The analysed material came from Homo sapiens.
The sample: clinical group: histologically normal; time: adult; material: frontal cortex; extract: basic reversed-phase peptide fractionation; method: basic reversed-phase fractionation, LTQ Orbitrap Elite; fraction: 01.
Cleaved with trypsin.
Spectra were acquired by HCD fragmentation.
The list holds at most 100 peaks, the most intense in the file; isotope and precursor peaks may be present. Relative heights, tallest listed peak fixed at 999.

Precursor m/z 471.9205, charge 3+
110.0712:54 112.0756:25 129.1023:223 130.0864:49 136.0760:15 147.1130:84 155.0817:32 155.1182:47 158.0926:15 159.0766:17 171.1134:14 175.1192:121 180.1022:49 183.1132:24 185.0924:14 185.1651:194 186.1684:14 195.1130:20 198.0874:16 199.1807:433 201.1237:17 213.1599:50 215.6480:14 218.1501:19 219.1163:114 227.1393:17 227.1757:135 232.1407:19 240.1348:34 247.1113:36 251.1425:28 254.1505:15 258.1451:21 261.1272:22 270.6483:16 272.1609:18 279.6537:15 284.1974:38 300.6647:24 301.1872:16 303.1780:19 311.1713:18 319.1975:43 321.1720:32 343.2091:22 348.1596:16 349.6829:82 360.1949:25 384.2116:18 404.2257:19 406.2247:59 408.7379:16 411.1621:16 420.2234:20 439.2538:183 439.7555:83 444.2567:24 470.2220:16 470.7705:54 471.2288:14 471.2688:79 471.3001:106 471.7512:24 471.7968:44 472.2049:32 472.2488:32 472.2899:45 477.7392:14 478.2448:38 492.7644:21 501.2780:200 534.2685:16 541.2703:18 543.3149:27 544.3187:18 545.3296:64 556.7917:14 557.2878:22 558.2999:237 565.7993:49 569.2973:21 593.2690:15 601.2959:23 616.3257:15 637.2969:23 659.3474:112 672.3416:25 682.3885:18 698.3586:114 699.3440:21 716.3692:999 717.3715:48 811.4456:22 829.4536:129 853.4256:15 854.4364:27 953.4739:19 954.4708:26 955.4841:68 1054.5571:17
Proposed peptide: KVDEILGDQPTAK (0.90)
Mods: none; Formula: C61H104N16O22; Calculated mass: 1412.7511 Da; Mass error: -8.1 ppm; Intensity explained: 37%; Protein: Delphilin (GRID2IP, A4D2P6); Protein positions: 143-155
Assignments:
- 129.1023: y1-H2O
- 130.0864: y1-NH3
- 147.1130: y1
- 201.1237: y2-NH3
- 218.1501: y2
- 284.1974: int(ILG)
- 301.1872: y3-H2O
- 319.1975: y3
- 321.1720: y6-H2O^2
- 349.6829: y7-H2O^2
- 406.2247: y8-H2O^2
- 659.3474: y6
- 698.3586: y7-H2O
- 699.3440: y7-NH3
- 716.3692: y7
- 717.3715: y7 M+1
- 811.4456: y8-H2O
- 829.4536: y8
- 853.4256: b8-NH3
- 1054.5571: y10-NH3